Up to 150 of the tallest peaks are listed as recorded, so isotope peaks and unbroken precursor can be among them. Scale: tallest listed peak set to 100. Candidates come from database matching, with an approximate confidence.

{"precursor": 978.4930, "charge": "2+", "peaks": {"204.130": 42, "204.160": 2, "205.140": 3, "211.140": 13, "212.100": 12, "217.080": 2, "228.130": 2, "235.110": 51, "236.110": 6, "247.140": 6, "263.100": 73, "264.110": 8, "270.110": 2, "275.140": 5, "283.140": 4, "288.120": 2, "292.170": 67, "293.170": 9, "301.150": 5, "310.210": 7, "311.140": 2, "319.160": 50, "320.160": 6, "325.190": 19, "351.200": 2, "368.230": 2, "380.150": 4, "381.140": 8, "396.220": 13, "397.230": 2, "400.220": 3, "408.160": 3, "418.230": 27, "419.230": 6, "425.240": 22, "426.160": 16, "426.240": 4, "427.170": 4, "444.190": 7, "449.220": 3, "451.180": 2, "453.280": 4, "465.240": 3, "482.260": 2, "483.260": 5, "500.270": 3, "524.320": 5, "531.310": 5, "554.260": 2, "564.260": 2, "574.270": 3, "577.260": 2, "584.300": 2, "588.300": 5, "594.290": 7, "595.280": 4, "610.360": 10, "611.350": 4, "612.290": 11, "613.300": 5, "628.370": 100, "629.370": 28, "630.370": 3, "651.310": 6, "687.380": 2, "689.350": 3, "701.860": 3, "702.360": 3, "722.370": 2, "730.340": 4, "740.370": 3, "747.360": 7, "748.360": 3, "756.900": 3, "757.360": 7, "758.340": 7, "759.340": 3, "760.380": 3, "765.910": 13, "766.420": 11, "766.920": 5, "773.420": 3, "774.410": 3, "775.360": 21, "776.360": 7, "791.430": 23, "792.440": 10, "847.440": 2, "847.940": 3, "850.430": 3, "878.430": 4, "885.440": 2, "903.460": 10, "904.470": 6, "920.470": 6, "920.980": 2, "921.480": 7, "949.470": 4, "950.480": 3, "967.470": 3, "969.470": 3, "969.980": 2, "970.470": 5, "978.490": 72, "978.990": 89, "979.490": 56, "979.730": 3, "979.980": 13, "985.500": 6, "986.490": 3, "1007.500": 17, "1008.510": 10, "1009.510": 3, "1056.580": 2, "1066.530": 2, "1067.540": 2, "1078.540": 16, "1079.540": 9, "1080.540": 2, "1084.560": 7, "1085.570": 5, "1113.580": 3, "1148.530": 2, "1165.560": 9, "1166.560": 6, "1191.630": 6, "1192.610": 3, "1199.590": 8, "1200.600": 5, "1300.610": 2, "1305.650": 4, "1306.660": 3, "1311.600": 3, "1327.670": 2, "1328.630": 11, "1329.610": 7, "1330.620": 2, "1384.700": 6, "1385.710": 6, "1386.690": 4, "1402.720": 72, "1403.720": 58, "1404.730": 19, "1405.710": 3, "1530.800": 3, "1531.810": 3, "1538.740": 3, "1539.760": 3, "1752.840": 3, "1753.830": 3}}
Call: DFYKPNLASEYPLVDGK
Chance of being right: 0.99
Error: +1.9 ppm; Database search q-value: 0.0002; Source protein: Hydroxymethylglutaryl-CoA synthase, mitochondrial (Hmgcs2, P22791); Residues: 240-256; Taxon: Rattus norvegicus; Neutral mass: 1954.971 Da; Peptide ends: one end was not made by the enzyme
Fragment annotation:
* 204.130 = y2
* 212.100 = int(PN)
* 217.080 = int(SE)
* 235.110 = a2
* 263.100 = b2
* 288.120 = int(ASE)
* 301.150 = y3-H2O
* 310.210 = int(PLV)
* 311.140 = int(FY)
* 319.160 = y3
* 320.160 = y3 M+1
* 396.220 = int(PNLA)
* 400.220 = y4-H2O
* 408.160 = b3-H2O
* 418.230 = y4
* 419.230 = y4 M+1
* 425.240 = int(PLVD)
* 426.160 = b3
* 426.240 = int(PLVD) M+1
* 451.180 = int(ASEY)
* 453.280 = int(KPNL)
* 482.260 = int(PLVDG)
* 531.310 = y5
* 554.260 = b4
* 574.270 = b10-H2O++
* 610.360 = y6-H2O
* 611.350 = y6-NH3
* 628.370 = y6
* 629.370 = y6 M+1
* 630.370 = y6 M+2
* 651.310 = b5
* 701.860 = y13++
* 702.360 = y13++ M+1
* 747.360 = b6-H2O
* 748.360 = b6-H2O M+1
* 756.900 = y14-H2O++
* 765.910 = y14++
* 773.420 = y7-H2O
* 774.410 = y7-NH3
* 791.430 = y7
* 792.440 = y7 M+1
* 847.440 = y15++
* 847.940 = y15++ M+1
* 878.430 = b7
* 903.460 = y8-NH3
* 904.470 = y8-NH3 M+1
* 920.470 = y8
* 921.480 = a8
* 949.470 = b8
* 950.480 = b8 M+1
* 969.470 = prec-H2O++
* 969.980 = prec-H2O++ M+1
* 978.490 = prec++
* 978.990 = prec++ M+1
* 979.490 = prec++ M+2
* 1007.500 = y9
* 1008.510 = y9 M+1
* 1009.510 = y9 M+2
* 1078.540 = y10
* 1079.540 = y10 M+1
* 1080.540 = y10 M+2
* 1148.530 = b10-NH3
* 1165.560 = b10
* 1166.560 = b10 M+1
* 1191.630 = y11
* 1300.610 = a11
* 1305.650 = y12
* 1306.660 = y12 M+1
* 1311.600 = b11-NH3
* 1328.630 = b11
* 1384.700 = y13-H2O
* 1385.710 = y13-NH3
* 1402.720 = y13
* 1403.720 = y13 M+1
* 1404.730 = y13 M+2
* 1530.800 = y14
* 1531.810 = y14 M+1
* 1538.740 = b13
* 1752.840 = b15
* 1753.830 = b15 M+1

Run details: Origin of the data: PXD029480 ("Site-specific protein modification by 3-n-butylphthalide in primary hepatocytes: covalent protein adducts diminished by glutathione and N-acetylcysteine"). Taxonomy: Rattus norvegicus. Digestion: trypsin. Measurements were performed with Q Exactive HF-X as the instrument.